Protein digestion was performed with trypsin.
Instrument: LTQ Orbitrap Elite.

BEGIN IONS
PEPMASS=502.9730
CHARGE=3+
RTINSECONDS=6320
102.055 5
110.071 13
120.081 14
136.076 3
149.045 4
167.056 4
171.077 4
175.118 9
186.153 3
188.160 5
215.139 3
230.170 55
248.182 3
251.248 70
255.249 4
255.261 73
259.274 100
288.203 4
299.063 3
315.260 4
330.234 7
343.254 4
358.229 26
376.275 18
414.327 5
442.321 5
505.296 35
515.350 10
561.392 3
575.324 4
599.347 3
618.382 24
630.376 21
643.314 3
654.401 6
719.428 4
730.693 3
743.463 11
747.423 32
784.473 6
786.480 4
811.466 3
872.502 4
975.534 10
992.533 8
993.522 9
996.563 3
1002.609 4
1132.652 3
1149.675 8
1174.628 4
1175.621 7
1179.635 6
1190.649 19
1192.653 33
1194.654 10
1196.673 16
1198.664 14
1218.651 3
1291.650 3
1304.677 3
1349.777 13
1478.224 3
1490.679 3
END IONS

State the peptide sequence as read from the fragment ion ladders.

The precursor at m/z 502.9730, charge 3+, has a neutral mass of 1505.897 Da.

For the y series, read from the C-terminus and start from water plus a proton (19.018):
y1 376.275: +357.257 = K(+229.16)
y? 1002.609: +626.334 = residues left unassigned
y? 1149.675: +147.066 = F
From the last y ion up to MH+: 357.23 = Q with the terminal +229.16

b ions in order from the N-terminus, measured from a proton (1.007):
b1 358.229: +357.222 = Q with the terminal +229.16
b2 505.296: +147.067 = F
b3 618.382: +113.086 = L/I
b4 747.423: +129.041 = E
b6 975.534: +228.111 = a gap that may be D + L/I, or E + V, or M + P (this step gives no order)
Gap between the last b ion and the whole peptide (MH+, less water): 513.36 = a gap that may be K(+229.16) + R (this step gives no order)

The complement of y 376.275 lies 156.10 from b 975.534: R

These steps get as far as (tmt)-QFLE[228.111]RK(tmt), leaving the gaps open. L stands for leucine or isoleucine, which have the same mass.

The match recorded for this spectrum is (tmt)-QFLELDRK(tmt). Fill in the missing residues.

LD weighs 228.111, for the gap of 228.111.
Total: 1505.897 Da calculated, 1505.897 Da from the precursor.

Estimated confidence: high, 99%
Peak assignments: 230.170 tag ion | 505.296 b2 | 747.423 b4 | 358.229 b1 | 618.382 b3 | 630.376 y3-NH3 | 376.275 y1 | 120.081 immonium F | 743.463 y4-NH3 | 975.534 b6 | 515.350 y2-NH3 | 1149.675 y7 | 330.234 a1 | 102.055 immonium E | 872.502 y5-NH3 | 1002.609 y6 | 719.428 a4 | 1132.652 y7-NH3